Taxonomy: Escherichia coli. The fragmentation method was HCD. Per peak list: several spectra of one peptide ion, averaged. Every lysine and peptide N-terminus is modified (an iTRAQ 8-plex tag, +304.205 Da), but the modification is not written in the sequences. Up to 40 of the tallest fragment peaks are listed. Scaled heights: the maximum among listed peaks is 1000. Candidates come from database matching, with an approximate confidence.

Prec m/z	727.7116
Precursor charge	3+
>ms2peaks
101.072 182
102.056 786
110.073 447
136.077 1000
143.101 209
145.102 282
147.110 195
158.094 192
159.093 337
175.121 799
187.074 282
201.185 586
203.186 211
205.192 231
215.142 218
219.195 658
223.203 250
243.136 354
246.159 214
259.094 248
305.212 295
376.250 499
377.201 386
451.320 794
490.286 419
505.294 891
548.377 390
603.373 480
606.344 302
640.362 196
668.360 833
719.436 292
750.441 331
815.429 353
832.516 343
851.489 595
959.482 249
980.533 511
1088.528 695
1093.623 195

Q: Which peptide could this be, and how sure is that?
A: AEYFSGELETFLLMAR
Confidence: 99%

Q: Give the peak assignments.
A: y1 at 175.121; y2 at 246.159; y3 at 377.201; y4 at 490.286; y5 at 603.373; y6 at 750.441; y7 at 851.489; y8 at 980.533; y9 at 1093.623; b1 at 376.250; b2 at 505.294; b3 at 668.360; b4 at 815.429; b6 at 959.482; b7 at 1088.528; y1-NH3 at 158.094; GE internal at 187.074; EL-CO internal at 215.142; EL internal at 243.136; imm(E) at 102.056; imm(Y) at 136.077; cleaved tag at 305.212

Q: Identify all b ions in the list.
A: b1, b2, b3, b4, b6 and b7.

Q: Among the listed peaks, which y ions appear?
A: y1, y2, y3, y4, y5, y6, y7, y8 and y9.